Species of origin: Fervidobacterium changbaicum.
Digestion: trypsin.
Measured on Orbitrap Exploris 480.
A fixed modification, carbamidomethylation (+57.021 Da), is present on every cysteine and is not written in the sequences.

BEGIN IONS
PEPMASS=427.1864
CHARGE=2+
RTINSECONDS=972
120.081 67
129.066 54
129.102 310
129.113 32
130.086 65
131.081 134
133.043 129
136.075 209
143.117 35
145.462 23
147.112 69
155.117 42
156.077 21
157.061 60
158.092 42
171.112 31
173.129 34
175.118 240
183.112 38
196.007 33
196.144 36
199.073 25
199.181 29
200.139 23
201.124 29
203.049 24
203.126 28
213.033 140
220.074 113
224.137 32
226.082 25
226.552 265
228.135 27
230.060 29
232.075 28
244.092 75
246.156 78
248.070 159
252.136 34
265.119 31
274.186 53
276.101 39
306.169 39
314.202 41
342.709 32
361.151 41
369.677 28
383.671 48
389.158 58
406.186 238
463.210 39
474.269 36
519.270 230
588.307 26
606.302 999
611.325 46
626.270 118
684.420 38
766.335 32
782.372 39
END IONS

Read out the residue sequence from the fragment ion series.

Since the precursor at m/z 427.1864 has charge 2+, its neutral mass is 852.358 Da.

y series from the C-terminal end, starting value H2O + H+ (19.018):
y1 175.118: +156.100 = R
y2 246.156: +71.038 = A
y3 406.186: +160.030 = C(+57.02)
y4 519.270: +113.084 = L/I
y5 606.302: +87.032 = S
y6 766.335: +160.033 = C(+57.02)
End of the y ladder to MH+: 87.03 = S

Match: SCSLCAR, calculated mass 852.358 Da. The mass differences alone cannot distinguish L from I.

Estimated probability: 0.99
Peak identities: 129.113 [immonium R] | 133.043 [immonium C(cam)] | 158.092 [y1-NH3] | 173.129 [internal SL-CO] | 175.118 [y1] | 183.112 [internal SL-H2O] | 201.124 [internal SL] | 220.074 [a2] | 230.060 [b2-H2O] | 232.075 [internal CA] | 246.156 [y2] | 248.070 [b2] | 361.151 [internal CSL] | 383.671 [y6 2+] | 389.158 [y3-NH3] | 406.186 [y3] | 519.270 [y4] | 606.302 [y5] | 766.335 [y6]